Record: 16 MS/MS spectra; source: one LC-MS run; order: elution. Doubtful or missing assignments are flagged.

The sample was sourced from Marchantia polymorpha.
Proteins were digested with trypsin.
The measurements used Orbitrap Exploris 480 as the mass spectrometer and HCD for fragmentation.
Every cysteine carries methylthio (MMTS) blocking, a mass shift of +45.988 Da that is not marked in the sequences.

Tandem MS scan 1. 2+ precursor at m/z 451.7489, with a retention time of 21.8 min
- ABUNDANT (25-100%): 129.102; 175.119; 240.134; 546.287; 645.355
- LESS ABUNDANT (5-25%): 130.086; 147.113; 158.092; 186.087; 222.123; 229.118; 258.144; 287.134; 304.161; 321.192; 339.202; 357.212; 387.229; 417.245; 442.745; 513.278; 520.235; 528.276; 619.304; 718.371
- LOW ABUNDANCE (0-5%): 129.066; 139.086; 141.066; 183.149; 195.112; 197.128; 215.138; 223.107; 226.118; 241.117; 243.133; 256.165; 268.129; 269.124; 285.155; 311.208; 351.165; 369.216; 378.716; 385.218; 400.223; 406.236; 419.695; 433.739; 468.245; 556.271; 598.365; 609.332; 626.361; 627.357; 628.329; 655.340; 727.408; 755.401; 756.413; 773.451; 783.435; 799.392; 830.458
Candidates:
* EKVEIER, probable
Labelled peaks:
| m/z | ion |
|---|---|
| 158.092 | y1-NH3 |
| 175.119 | y1 |
| 215.138 | internal EI-CO |
| 229.118 | internal VE |
| 240.134 | b2-H2O |
| 241.117 | b2-NH3 |
| 243.133 | internal EI |
| 258.144 | b2 |
| 287.134 | y2-NH3 |
| 304.161 | y2 |
| 339.202 | b3-H2O |
| 357.212 | b3 |
| 378.716 | y6-NH3^2 |
| 387.229 | y6^2 |
| 400.223 | y3-NH3 |
| 417.245 | y3 |
| 442.745 | prec-H2O^2 |
| 468.245 | b4-H2O |
| 528.276 | y4-H2O |
| 546.287 | y4 |
| 628.329 | y5-NH3 |
| 645.355 | y5 |
| 773.451 | y6 |

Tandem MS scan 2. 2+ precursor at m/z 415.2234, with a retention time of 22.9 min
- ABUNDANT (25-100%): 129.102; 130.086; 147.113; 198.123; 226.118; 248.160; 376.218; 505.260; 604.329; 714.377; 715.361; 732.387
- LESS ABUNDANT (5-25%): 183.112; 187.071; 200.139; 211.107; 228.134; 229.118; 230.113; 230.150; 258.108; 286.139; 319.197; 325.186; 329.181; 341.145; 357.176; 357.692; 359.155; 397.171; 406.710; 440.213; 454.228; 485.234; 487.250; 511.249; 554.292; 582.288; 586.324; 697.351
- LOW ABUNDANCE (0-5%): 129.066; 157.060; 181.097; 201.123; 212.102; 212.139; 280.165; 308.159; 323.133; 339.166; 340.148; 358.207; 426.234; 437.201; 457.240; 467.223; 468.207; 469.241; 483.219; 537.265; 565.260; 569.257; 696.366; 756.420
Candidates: no confident match

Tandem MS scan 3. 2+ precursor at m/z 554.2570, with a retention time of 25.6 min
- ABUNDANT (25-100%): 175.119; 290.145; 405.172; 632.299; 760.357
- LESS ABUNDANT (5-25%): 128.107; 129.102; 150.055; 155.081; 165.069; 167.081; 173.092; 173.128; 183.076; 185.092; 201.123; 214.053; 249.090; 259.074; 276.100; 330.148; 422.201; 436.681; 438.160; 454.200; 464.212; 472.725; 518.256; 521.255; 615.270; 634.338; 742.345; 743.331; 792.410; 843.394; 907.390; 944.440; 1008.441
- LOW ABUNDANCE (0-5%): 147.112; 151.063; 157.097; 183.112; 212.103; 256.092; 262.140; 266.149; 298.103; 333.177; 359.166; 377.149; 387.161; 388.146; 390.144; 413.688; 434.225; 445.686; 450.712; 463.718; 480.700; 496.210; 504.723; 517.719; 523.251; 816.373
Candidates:
* EADGTISTADK, probable
Protein: Uncharacterized protein (MARPO_0081s0068, A0A2R6WKH0)
Labelled peaks:
| m/z | ion |
|---|---|
| 129.102 | y1-H2O |
| 147.112 | y1 |
| 173.092 | a2 |
| 183.076 | b2-H2O |
| 262.140 | y2 |
| 298.103 | b3-H2O |
| 333.177 | y3 |
| 434.225 | y4 |
| 521.255 | y5 |
| 634.338 | y6 |
| 792.410 | y8 |

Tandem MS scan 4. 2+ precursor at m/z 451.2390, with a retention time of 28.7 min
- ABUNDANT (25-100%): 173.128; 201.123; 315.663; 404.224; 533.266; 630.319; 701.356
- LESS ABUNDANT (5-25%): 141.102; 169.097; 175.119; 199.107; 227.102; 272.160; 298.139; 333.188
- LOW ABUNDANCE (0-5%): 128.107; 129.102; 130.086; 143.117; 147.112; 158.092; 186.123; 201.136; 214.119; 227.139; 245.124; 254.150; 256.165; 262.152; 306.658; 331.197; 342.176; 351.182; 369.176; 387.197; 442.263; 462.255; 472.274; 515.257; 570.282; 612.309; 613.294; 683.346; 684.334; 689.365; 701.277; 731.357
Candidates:
* SLAPAWEK, possible
Labelled peaks:
| m/z | ion |
|---|---|
| 129.102 | y1-H2O |
| 130.086 | y1-NH3 |
| 141.102 | internal AP-CO |
| 147.112 | y1 |
| 169.097 | internal AP |
| 173.128 | a2 |
| 201.123 | b2 |
| 254.150 | b3-H2O |
| 272.160 | b3 |
| 306.658 | y5-H2O^2 |
| 315.663 | y5^2 |
| 342.176 | y6-H2O^2 |
| 351.182 | y6^2 |
| 515.257 | y4-H2O |
| 533.266 | y4 |
| 612.309 | y5-H2O |
| 613.294 | y5-NH3 |
| 630.319 | y5 |
| 683.346 | y6-H2O |
| 684.334 | y6-NH3 |
| 701.356 | y6 |

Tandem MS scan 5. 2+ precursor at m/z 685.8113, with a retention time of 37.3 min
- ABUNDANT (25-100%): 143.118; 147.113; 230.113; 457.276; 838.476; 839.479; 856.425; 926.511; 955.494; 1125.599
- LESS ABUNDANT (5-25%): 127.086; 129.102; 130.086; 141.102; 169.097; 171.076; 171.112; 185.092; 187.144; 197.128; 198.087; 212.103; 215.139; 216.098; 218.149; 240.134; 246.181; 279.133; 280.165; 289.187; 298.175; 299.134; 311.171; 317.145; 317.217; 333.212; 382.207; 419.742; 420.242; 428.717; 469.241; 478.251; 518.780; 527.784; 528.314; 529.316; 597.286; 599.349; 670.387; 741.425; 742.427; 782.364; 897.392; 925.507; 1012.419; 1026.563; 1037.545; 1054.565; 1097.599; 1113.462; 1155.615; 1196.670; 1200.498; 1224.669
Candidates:
* AVSTDDGQSFSEK, probable
Protein: Uncharacterized protein (AXG93_3084s1050, A0A176VMB7)
Labelled peaks:
| m/z | ion |
|---|---|
| 129.102 | y1-H2O |
| 130.086 | y1-NH3 |
| 143.118 | a2 |
| 147.113 | y1 |
| 171.112 | b2 |
| 240.134 | b3-H2O |
| 597.286 | y5 |
| 782.364 | y7 |
| 897.392 | y8 |
| 1012.419 | y9 |
| 1113.462 | y10 |
| 1200.498 | y11 |
Further peaks fit a co-eluting peptide: LTTQSPAAAAPAAAK (2+, m/z 684.88): b2 215.139, y2 218.149, y3 289.187, y5 457.276, y6 528.314, y7 599.349, y8 670.387, y9 741.425, y10 838.476, y11 925.507

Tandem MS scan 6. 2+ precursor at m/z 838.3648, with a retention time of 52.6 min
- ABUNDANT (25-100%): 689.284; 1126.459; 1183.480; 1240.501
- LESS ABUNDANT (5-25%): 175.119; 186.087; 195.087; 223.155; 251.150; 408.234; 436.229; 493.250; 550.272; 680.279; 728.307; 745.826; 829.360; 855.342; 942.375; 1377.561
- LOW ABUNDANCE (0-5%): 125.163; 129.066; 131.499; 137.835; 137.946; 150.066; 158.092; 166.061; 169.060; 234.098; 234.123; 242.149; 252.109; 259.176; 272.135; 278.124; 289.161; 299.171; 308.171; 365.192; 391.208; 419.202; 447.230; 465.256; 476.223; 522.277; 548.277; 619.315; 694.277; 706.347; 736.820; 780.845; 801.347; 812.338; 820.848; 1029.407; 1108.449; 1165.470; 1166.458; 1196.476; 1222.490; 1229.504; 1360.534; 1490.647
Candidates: no peptide assigned

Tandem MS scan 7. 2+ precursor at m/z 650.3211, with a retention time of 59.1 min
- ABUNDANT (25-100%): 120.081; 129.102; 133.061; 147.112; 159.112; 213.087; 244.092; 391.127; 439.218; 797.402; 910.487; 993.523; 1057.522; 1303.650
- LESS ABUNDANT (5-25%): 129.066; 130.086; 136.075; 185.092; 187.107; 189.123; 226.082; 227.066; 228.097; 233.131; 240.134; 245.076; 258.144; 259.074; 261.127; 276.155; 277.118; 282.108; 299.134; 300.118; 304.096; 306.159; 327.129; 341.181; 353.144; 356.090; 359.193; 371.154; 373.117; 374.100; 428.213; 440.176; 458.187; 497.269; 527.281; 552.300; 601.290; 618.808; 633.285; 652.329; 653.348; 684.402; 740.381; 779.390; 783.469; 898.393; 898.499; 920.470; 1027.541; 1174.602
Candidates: none found

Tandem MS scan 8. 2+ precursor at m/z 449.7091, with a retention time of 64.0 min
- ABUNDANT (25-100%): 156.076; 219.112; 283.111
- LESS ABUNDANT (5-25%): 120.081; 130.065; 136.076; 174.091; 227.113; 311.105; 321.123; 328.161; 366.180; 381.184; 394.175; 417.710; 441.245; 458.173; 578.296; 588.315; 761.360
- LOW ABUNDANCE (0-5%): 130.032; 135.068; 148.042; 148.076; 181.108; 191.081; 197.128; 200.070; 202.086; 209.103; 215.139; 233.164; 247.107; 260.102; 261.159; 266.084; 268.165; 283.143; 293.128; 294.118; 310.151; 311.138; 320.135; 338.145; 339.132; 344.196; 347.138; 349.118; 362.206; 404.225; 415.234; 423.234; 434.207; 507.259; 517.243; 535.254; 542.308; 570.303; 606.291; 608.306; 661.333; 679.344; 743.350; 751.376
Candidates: no reliable match

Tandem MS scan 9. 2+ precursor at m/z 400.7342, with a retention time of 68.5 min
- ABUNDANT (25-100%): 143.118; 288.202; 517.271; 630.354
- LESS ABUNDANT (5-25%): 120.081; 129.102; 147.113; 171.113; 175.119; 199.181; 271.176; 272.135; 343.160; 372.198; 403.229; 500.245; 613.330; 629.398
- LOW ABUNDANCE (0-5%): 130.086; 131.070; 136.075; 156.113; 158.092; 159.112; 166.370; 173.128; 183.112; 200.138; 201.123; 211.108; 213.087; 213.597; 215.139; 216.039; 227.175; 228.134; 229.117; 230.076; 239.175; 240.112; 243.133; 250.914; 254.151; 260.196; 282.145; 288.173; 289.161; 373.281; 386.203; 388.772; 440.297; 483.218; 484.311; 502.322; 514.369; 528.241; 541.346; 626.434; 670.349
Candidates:
* GLLNDLR, probable
Protein: Stomatal closure-related actin-binding protein 1 (AXG93_402s1170, A0A176WCP6)
Labelled peaks:
| m/z | ion |
|---|---|
| 143.118 | a2 |
| 158.092 | y1-NH3 |
| 171.113 | b2 |
| 175.119 | y1 |
| 199.181 | internal LL-CO |
| 200.138 | internal LN-CO |
| 201.123 | internal DL-CO |
| 227.175 | internal LL |
| 228.134 | internal LN |
| 229.117 | internal DL |
| 230.076 | internal ND |
| 271.176 | y2-NH3 |
| 288.202 | y2 |
| 343.160 | internal LND |
| 386.203 | y3-NH3 |
| 403.229 | y3 |
| 500.245 | y4-NH3 |
| 517.271 | y4 |
| 613.330 | y5-NH3 |
| 630.354 | y5 |

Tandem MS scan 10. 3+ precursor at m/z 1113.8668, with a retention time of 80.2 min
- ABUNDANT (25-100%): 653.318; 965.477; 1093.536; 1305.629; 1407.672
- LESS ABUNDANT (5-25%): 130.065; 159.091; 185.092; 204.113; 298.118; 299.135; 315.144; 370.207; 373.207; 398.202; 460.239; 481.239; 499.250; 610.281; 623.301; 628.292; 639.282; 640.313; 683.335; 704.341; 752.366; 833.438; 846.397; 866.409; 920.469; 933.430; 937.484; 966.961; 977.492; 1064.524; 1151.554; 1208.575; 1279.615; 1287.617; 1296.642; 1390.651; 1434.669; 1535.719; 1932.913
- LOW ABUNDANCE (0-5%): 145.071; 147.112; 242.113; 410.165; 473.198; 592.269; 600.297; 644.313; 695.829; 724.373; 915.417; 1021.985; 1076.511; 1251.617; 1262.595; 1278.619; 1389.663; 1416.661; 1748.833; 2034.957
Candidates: none found

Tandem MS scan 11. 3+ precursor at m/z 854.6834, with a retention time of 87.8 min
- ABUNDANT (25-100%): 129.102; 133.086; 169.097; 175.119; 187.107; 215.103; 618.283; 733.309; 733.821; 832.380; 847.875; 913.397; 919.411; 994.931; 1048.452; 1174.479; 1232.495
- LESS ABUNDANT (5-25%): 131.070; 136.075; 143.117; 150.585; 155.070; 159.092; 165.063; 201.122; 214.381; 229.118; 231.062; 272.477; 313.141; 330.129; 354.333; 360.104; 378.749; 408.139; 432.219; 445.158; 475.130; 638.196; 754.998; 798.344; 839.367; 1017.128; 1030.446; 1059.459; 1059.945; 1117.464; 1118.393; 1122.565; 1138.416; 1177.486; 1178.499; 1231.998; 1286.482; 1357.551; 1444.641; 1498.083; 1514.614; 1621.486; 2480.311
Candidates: unassigned

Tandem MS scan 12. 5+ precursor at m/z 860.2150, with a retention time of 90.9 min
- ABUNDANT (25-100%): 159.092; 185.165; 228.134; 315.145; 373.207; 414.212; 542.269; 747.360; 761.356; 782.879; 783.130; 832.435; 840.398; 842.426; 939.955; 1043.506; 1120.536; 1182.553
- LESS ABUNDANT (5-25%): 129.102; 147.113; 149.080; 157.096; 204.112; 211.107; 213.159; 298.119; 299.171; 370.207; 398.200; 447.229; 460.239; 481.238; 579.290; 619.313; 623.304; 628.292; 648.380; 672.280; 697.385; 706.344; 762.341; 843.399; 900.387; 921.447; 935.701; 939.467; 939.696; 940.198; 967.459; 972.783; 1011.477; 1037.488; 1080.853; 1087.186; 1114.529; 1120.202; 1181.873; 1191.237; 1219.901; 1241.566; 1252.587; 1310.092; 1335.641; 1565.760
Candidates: not identified

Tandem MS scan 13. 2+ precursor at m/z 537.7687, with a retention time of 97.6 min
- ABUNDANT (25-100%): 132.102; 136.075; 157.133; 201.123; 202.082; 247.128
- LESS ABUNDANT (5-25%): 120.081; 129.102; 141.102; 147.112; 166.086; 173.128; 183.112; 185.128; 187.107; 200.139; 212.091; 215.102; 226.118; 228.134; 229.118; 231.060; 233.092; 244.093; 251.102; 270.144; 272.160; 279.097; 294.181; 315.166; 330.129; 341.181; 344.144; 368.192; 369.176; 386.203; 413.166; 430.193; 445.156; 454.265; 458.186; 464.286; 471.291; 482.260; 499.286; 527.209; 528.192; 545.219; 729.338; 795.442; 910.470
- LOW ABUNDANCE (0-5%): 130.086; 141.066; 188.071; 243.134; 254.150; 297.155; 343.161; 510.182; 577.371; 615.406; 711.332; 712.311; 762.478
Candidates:
* ALSNLDDVDL, probable
Protein: SM/Sec1-family protein (AXG93_4831s1540, A0A176WAF1)
Labelled peaks:
| m/z | ion |
|---|---|
| 132.102 | y1 |
| 157.133 | a2 |
| 185.128 | b2 |
| 229.118 | y2-H2O |
| 247.128 | y2 |
| 254.150 | b3-H2O |
| 272.160 | b3 |
| 297.155 | internal LSN-H2O |
| 315.166 | internal LSN |
| 330.129 | internal DDV |
| 343.161 | internal NLD |
| 344.144 | internal LDD |
| 368.192 | b4-H2O |
| 369.176 | b4-NH3 |
| 386.203 | b4 |
| 430.193 | internal SNLD |
| 445.156 | internal DDVD |
| 458.186 | internal NLDD |
| 471.291 | a5 |
| 482.260 | b5-NH3 |
| 499.286 | b5 |
| 711.332 | b7-H2O |
| 712.311 | b7-NH3 |
| 729.338 | b7 |

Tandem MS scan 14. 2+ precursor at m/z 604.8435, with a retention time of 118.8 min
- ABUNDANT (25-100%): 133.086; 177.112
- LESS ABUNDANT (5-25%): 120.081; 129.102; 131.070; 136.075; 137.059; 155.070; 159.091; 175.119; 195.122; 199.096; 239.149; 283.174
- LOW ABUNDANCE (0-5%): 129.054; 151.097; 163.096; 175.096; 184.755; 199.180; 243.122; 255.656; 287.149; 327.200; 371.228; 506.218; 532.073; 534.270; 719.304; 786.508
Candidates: no confident match

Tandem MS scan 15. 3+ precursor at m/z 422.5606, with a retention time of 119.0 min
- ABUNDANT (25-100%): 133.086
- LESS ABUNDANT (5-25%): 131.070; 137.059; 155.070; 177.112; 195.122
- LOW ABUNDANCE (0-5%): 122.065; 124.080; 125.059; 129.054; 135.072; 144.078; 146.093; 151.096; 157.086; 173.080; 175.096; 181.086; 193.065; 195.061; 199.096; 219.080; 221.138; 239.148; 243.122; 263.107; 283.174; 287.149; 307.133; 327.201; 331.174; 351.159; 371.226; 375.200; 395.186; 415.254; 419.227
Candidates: no peptide assigned

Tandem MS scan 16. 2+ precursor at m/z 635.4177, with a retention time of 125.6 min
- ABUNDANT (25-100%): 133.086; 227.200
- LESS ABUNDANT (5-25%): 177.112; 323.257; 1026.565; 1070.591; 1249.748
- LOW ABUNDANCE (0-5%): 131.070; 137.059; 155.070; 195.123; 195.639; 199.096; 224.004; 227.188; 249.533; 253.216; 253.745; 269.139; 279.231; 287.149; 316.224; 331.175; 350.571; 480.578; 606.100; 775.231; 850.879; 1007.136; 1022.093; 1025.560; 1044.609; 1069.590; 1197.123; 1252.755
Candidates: not identified